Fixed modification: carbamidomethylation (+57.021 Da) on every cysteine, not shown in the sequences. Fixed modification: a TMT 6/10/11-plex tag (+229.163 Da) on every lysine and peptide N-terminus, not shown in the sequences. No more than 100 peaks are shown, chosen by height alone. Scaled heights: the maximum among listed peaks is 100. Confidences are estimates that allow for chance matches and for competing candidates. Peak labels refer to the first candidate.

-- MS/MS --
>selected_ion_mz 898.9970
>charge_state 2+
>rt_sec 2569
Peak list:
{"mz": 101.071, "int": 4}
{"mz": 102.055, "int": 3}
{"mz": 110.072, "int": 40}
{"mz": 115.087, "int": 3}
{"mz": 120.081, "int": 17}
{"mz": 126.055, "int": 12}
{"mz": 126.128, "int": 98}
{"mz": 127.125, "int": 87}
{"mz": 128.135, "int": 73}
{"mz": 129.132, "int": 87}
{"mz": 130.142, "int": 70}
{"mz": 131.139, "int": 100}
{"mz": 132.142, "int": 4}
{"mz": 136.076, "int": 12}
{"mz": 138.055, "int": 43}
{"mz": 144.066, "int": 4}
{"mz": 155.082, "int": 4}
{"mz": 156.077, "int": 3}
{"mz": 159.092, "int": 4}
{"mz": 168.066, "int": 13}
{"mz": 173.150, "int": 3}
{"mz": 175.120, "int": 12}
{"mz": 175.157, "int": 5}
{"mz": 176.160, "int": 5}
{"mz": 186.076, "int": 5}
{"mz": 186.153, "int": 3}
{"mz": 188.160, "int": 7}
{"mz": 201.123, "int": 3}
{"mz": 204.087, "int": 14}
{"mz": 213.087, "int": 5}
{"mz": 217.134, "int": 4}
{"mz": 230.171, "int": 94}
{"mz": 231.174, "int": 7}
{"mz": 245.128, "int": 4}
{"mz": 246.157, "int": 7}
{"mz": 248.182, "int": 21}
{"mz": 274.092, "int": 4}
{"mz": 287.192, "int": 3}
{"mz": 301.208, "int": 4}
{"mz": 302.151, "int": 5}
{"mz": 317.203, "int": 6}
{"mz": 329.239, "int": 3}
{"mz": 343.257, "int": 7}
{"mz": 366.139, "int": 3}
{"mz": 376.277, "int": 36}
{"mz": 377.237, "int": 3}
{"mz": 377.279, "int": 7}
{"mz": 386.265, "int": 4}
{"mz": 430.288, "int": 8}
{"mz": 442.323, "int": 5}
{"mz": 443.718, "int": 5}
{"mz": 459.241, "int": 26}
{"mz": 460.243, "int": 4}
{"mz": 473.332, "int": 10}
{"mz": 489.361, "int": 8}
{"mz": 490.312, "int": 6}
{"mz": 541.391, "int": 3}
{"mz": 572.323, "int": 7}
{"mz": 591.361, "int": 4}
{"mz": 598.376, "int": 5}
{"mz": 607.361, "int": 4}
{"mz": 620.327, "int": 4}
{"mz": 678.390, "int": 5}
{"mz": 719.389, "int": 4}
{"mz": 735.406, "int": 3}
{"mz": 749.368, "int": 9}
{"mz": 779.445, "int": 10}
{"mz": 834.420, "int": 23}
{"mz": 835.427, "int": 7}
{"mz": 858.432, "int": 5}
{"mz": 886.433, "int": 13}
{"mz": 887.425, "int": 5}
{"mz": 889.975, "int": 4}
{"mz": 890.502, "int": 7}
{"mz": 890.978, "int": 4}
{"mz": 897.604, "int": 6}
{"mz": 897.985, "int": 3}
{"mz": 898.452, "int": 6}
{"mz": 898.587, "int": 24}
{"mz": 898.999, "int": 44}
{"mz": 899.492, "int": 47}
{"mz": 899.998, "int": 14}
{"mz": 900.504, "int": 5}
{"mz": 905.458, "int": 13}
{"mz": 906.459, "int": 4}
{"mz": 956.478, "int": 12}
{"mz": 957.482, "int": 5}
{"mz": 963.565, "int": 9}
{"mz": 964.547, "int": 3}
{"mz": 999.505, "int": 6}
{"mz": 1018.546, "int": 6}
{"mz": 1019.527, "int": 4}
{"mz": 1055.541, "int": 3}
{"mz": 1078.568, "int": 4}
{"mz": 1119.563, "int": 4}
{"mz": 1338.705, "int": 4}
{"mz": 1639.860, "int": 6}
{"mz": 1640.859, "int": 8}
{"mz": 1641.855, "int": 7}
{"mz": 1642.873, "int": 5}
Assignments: 376.28 = y1, 490.31 = y2, 591.36 = y3, 678.39 = y4, 779.45 = y5, 963.57 = y7, 287.19 = b1, 459.24 = b3, 572.32 = b4, 719.39 = b5, 834.42 = b6, 905.46 = b7, 1018.55 = b8, 889.98 = precursor-H2O^2, 120.08 = imm(F), 230.17 = whole tag, 126.13 = reporter, 127.13 = reporter, 128.14 = reporter, 129.13 = reporter, 130.14 = reporter, 131.14 = reporter, 132.14 = reporter iso1, 231.17 = whole tag iso1, 377.28 = y1 iso1, 460.24 = b3 iso1, 835.43 = b6 iso1, 906.46 = b7 iso1
Potential peptides:
#1 GGDLFDAITSTNK, 99%
Mods: only the fixed ones
Elemental formula: C73[13C]8H131N17[15N]2O26
Calculated monoisotopic mass: 1795.9722 Da
Backbone bonds with an ion: 11 of 12
Species: Homo sapiens
Observed mass: 1795.979 Da

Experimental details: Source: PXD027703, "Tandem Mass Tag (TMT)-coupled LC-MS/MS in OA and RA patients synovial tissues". The sample was taken from Homo sapiens. Sample conditions: run type: fraction series; material: synovial tissue; mixed groups: rheumatoid arthritis pools and osteoarthritis pools; extract: high pH reversed-phase peptide fraction. The peptides result from digestion with trypsin. Recorded with HCD fragmentation (instrument: Q Exactive).